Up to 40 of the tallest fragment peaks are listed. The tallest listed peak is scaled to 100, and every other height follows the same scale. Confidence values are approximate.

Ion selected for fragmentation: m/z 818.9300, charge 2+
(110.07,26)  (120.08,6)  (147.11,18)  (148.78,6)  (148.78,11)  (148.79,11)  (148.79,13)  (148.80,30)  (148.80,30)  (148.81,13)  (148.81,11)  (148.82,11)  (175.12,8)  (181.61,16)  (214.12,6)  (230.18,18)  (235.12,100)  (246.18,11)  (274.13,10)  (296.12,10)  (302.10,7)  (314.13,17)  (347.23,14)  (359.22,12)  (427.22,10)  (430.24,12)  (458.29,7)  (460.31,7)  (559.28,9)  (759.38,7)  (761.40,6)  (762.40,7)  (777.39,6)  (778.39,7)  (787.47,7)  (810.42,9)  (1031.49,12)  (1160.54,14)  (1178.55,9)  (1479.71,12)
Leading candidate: [TMT6plex]-EVVASTFDEPASR
Confidence in the match: high
Elemental formula: C68[13C]4H114N17[15N]O25; Calculated monoisotopic mass: 1635.8307 Da; Precursor error: +9.0 ppm; Bond coverage: 3 of 12; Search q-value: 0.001; Organism: Escherichia coli; Observed mass: 1635.845 Da
Marked peaks:
- 430.24: y4
- 559.28: y5
- 175.12: y1
- 120.08: imm F

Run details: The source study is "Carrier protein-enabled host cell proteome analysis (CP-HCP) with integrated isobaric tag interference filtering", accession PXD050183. The sample comes from Escherichia coli. The sample: strain: DH5-alpha; material: cell lysate digest; medium: LB broth. Cleavage enzyme: trypsin. Acquisition: HCD on Orbitrap Fusion.